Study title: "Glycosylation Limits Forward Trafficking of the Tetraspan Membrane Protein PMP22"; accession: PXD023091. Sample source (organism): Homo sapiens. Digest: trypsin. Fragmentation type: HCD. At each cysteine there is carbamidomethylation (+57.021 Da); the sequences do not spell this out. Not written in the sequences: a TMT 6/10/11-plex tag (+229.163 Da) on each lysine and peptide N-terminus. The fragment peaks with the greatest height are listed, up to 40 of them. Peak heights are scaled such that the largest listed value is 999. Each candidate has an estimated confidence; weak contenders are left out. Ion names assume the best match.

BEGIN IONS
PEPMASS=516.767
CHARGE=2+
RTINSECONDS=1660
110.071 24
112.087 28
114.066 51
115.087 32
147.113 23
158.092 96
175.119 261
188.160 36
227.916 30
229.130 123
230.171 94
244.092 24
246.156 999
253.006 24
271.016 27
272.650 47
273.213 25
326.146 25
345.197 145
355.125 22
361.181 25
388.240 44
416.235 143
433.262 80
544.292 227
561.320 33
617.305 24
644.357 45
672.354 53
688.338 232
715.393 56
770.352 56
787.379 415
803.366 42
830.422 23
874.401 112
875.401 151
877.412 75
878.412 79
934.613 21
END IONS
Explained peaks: y(1) +R at 175.119 | y(2) +A at 246.156 | y(3) +D at 361.181 | y(5) +QQ at 617.305 | y(6) +A at 688.338 | b(1) +D at 345.197 | b(2) +A at 416.235 | b(3) +Q at 544.292 | b(4) +Q at 672.354 | b(5) +D at 787.379 | y(1)-NH3 at 158.092 | y(2)-NH3 at 229.130 | b(5)-NH3 at 770.352 | a(2) at 388.240 | a(4) at 644.357 | internal QD at 244.092 | imm(R-NH3) at 112.087 | cleaved tag at 230.171
Putative peptide: DAQQDAR
Assignment confidence: 0.99
Not ruled out: none found
Molecular formula: C38[13C]4H70N13[15N]O16 | Matched intensity: 75% | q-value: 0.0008 | Source protein: Structural maintenance of chromosomes protein 3 (SMC3, Q9UQE7) | Location: 258-264 | Species: Homo sapiens | Order not shown by the fragments: none